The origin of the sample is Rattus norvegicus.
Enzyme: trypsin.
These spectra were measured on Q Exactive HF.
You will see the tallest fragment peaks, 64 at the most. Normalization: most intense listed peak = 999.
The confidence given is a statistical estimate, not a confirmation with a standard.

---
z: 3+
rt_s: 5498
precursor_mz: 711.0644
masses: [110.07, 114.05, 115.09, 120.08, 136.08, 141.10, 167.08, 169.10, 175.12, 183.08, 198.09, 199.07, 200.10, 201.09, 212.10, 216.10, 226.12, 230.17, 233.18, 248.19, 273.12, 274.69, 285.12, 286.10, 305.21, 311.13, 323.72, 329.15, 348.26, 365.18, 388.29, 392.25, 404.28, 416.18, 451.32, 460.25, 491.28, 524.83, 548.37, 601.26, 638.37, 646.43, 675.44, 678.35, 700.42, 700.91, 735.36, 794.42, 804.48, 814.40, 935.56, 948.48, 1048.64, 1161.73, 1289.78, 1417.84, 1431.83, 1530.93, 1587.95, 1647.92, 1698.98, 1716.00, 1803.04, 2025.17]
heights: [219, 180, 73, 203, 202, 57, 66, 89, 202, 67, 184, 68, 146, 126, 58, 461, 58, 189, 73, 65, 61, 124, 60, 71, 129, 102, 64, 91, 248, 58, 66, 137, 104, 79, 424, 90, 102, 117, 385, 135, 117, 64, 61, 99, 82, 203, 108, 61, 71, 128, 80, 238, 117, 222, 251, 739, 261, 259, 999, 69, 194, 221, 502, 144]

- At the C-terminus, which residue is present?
  Arginine, R.

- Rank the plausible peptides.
  1. (ac)-ASQSQGIQQLLQAEK(tmtpro)R, probability 0.99

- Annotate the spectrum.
  175.12: y1 +R, 935.56: y5, 1048.64: y6 +L, 524.83: y6^2, 1161.73: y7 +L, 1289.78: y8 +Q, 1417.84: y9 +Q, 1530.93: y10 +I, 1587.95: y11 +G, 1716.00: y12 +Q, 1803.04: y13 +S, 114.05: b1 +(ac)-A, 201.09: b2 +S, 329.15: b3 +Q, 416.18: b4 +S, 601.26: b6 +QG, 700.42: y9-H2O^2, 700.91: y9-NH3^2, 1698.98: y12-NH3, 183.08: b2-H2O, 311.13: b3-H2O, 198.09: internal-SQ-H2O, 200.10: internal-QA, 216.10: internal-SQ, 273.12: internal-SQG, 305.21: whole tag

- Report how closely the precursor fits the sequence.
  Using the theoretical m/z of 711.0645, one obtains an error of -0.2 ppm.

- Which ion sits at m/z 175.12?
  That's y1 at m/z 175.12, in other words the last residue (R), charge 1+.

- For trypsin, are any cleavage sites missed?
  1 left uncut: after K15.

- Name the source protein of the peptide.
  V-type proton ATPase subunit G (Atp6v1g2, F7EMR7), residues 2 to 17; it is shared, with other genes numbering 3.